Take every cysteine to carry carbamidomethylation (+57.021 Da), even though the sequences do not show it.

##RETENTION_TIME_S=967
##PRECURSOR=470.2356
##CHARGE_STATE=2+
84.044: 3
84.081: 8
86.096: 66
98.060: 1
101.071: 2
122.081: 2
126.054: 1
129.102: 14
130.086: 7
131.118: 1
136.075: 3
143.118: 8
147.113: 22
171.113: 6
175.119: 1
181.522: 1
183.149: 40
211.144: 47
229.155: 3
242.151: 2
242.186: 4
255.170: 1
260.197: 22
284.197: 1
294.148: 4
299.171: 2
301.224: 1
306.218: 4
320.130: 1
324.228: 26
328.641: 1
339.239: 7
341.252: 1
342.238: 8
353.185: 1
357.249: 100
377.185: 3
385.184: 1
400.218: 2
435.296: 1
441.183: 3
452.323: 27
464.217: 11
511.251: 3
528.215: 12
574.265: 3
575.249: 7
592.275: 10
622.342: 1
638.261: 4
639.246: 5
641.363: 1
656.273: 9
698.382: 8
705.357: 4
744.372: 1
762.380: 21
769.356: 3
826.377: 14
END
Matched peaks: y(1) at 147.11 | y(2) at 294.15 | y(3) at 441.18 | y(4) at 528.22 | y(5) at 656.27 | y(5)++ at 328.64 | y(6) at 769.36 | y(6)++ at 385.18 | y(7) at 826.38 | b(2) at 171.11 | b(3) at 284.20 | y(1)-H2O at 129.10 | y(1)-NH3 at 130.09 | y(3)-CH4SO at 377.19 | y(4)-CH4SO at 464.22 | y(5)-CH4SO at 592.28 | y(5)-H2O at 638.26 | y(5)-NH3 at 639.25 | y(5)-NH3++ at 320.13 | y(6)-CH4SO at 705.36 | y(6)-CH4SO++ at 353.19 | y(7)-CH4SO at 762.38 | a(2) at 143.12 | internal GIQ at 299.17 | Q-NH3 immonium at 84.04 | K-NH3 immonium at 84.08 | L/I immonium at 86.10 | Q immonium at 101.07
Call: IGIQSM(+15.99)M(+15.99)K
Conf.: almost certain
Modifications: oxidation on M6 and oxidation on M7; Calculated monoisotopic mass: 938.4565 Da; Precursor error: +0.1 ppm; Protein match: NAD(P)-binding domain-containing protein (KIW84_045781, A0A9D5AXM8); Residues: 200-207; Observed mass: 938.457 Da; Order not fixed by the main ion series: none

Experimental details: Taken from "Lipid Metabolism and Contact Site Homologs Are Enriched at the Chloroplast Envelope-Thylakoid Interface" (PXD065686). Source organism: Lathyrus oleraceus. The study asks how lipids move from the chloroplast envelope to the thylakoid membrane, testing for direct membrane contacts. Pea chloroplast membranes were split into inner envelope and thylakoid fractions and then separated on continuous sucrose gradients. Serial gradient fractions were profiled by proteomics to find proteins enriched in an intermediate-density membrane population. Recorded for this sample: material: chloroplast membrane fraction; extract: sucrose gradient membrane fraction, in-gel tryptic digest. Proteolytic enzyme: trypsin. Note that the instrument was Orbitrap Eclipse.